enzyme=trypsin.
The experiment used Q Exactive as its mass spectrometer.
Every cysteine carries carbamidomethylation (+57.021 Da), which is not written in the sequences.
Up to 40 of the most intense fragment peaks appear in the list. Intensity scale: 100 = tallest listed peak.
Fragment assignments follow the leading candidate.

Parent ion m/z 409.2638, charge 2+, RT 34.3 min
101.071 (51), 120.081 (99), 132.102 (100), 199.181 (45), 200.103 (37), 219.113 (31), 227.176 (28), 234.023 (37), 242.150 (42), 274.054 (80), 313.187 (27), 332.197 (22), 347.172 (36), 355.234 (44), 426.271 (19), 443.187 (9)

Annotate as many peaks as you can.
101.071 immonium Q
120.081 immonium F
132.102 y1
199.181 a2
200.103 int(QA)
219.113 int(AF)
227.176 b2
242.150 int(LQ)
313.187 int(LQA)
332.197 int(AFI)
347.172 int(QAF)
355.234 b3
426.271 b4

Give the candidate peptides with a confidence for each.
* LLQAFII (high)

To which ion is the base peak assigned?
m/z 132.102 is identified as y1, representing the last residue (I), charge 1+.